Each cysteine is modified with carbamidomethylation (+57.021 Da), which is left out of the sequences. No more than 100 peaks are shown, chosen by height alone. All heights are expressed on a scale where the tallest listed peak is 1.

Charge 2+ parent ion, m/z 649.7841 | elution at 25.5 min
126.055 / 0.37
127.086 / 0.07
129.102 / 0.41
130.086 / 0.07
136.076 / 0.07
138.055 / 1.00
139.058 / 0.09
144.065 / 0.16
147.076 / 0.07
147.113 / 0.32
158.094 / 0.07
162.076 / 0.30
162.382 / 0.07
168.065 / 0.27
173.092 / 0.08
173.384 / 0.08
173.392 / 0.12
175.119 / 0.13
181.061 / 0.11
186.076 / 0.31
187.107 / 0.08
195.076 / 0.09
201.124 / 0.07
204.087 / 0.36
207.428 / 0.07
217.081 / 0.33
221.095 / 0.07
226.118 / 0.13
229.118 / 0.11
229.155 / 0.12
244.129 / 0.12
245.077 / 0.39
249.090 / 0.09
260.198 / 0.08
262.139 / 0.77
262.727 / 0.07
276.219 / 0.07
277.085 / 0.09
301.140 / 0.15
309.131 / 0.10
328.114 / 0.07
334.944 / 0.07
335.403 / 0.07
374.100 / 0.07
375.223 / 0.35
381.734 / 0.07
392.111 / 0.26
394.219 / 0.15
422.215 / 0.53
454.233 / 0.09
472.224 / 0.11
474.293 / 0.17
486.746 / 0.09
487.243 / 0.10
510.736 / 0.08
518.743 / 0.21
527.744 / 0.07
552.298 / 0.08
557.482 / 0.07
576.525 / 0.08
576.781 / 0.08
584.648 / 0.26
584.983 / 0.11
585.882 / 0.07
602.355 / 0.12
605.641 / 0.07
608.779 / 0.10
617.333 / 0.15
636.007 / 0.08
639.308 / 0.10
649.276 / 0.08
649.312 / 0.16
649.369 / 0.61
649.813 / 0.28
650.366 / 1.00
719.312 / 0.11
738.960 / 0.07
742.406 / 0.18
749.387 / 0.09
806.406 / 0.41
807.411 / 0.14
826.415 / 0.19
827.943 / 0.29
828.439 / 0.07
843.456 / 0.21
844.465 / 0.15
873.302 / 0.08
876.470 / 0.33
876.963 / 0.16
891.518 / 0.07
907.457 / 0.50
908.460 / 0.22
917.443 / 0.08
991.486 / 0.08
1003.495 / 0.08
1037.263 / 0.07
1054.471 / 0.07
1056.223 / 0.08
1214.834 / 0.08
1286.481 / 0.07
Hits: {"DEM(ox)TGM(ox)QVIDK": "99%"}
PTMs: oxidation on M3 and oxidation on M6
Chemical formula: C51H87N13O22S2
Monoisotopic mass: 1297.5530 Da
Precursor error: +0.5 ppm
Intensity explained: 33%
Backbone bonds with an ion: 9 of 10
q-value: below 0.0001
Stretches of unproven order: D1-E2
What each peak is: y2 262.14, y8 907.46, y1-H2O 129.10, y7 806.41, b2 245.08, y3 375.22, a2 217.08, y1 147.11, b3 392.11, y8 M+1 908.46, y9-H2O^2+ 518.74, y8-CH4SO 843.46, y7-CH4SO 742.41, y4 474.29, y8-CH4SO M+1 844.47, y7 M+1 807.41, y2-H2O 244.13, y5 602.36, y8^2+ 454.23, y6 749.39, b3-H2O 374.10, y9^2+ 527.74, b3-CH4SO 328.11, y1-NH3 130.09

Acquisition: Conditions of this sample: organism: human gut microbiota; material: fecal microbes (stool). The peptides result from digestion with trypsin. The peptide ions were fragmented by HCD; the mass spectrometer was Orbitrap Fusion.